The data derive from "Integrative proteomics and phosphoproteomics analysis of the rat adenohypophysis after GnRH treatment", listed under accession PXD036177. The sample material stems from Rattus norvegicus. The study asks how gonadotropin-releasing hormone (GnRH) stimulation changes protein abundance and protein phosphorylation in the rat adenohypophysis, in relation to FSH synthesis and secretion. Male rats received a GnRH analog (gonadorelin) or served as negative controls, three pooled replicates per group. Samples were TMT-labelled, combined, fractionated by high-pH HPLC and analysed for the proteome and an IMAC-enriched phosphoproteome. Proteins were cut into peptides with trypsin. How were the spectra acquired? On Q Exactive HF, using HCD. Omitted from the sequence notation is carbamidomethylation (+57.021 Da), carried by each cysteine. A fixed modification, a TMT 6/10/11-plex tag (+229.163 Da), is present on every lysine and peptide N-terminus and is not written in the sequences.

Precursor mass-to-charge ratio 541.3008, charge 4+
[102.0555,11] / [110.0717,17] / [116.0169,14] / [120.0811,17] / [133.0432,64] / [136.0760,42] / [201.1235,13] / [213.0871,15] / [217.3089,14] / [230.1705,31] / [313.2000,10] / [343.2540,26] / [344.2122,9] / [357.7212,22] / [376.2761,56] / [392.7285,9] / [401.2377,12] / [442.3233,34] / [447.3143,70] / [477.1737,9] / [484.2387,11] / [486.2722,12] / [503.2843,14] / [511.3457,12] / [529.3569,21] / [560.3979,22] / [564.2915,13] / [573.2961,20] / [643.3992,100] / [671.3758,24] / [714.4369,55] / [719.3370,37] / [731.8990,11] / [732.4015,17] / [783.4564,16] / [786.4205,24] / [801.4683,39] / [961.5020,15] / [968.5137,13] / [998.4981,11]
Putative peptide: LAEENPDLQEAYIAK (prob. 0.90)
Modified residues: only the fixed ones
Formula: C91[13C]8H158N20[15N]2O31
Mass error: +3.2 ppm
Matched intensity: 30%
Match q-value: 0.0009
From protein: Ganglioside-induced differentiation-associated protein 1 (Gdap1, D4A5X7)
Organism: Rattus norvegicus
Observed mass: 2161.174 Da
Residues the ladder does not order: A2-N5, P6-D7, L8-Y12
Peak identities: immonium E = 102.0555, immonium Y = 136.0760, whole tag = 230.1705, b1 = 343.2540, y1 = 376.2761, y2 = 447.3143, y3 = 560.3979, b5 = 786.4205, b7 = 998.4981